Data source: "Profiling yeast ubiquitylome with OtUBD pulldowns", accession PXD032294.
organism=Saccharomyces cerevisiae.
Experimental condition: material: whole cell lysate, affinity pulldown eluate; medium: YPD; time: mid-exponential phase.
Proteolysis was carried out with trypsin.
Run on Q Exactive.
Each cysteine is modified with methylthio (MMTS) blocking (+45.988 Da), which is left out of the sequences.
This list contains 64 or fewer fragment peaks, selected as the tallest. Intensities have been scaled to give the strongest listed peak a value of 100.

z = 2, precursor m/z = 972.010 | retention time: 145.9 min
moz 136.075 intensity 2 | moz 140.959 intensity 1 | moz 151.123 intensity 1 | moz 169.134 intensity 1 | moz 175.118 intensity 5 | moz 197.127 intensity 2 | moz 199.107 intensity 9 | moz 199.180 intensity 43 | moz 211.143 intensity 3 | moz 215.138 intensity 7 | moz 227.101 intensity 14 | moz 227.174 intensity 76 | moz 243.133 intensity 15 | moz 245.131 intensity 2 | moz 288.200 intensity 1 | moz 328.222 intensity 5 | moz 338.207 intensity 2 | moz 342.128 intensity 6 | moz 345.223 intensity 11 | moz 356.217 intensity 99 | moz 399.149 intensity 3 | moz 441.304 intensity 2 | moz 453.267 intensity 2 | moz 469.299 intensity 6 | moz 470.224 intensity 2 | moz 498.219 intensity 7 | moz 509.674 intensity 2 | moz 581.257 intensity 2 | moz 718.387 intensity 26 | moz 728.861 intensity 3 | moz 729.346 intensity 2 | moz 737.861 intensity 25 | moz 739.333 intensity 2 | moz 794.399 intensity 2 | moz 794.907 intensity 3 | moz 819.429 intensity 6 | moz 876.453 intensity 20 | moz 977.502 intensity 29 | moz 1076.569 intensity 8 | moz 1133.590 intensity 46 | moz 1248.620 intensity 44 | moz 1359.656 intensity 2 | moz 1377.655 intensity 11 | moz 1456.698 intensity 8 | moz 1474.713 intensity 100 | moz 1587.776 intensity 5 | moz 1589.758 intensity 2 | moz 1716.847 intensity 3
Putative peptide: ILELPEN(+0.98)GVTGTPFEGLR (firm)
Chemical formula: C87H139N21O29
Bonds covered: 14 of 17
Protein: Arrestin-related trafficking adapter 5 (ART5, P53244)
Taxon: Saccharomyces cerevisiae
Observed mass: 1942.005 Da
Order taken from the database: P13-E15
Marked peaks: y1 175.118; internal-TP 199.107; a2 199.180; internal-LP 211.143; internal-LE-CO 215.138; internal-PE 227.101; b2 227.174; internal-LE 243.133; y2 288.200; a3 328.222; b3-H2O 338.207; internal-PEN(+0.98) 342.128; y3 345.223; b3 356.217; internal-PEN(+0.98)G 399.149; a4 441.304; internal-LELP 453.267; b4 469.299; internal-PEN(+0.98)GV 498.219; y6 718.387; y14-H2O^2 728.861; y14-NH3^2 729.346; y14^2 737.861; y15^2 794.399; y15^2 isotope 794.907; y7 819.429; y8 876.453; y9 977.502; y10 1076.569; y11 1133.590; y12 1248.620; y13-H2O 1359.656; y13 1377.655; y14-H2O 1456.698; y14 1474.713; y16 1716.847